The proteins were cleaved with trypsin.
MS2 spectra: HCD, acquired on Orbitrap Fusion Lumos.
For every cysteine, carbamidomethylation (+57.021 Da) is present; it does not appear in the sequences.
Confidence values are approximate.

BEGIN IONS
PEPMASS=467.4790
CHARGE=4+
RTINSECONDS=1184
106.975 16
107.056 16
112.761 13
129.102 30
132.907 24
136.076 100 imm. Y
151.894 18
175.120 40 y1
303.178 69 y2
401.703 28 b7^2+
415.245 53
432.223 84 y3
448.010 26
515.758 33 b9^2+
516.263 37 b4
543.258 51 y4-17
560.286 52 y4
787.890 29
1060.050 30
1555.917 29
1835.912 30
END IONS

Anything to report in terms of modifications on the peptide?
No, none to report.

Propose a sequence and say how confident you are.
IQHHASQIDNYQEQR, near certain

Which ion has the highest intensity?
The signal at m/z 136.076 is annotated imm. Y: the immonium ion of tyrosine.

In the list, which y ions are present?
y1, y2, y3 and y4.

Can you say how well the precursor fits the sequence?
From the calculated m/z, 467.4765, an error of +5.4 ppm follows.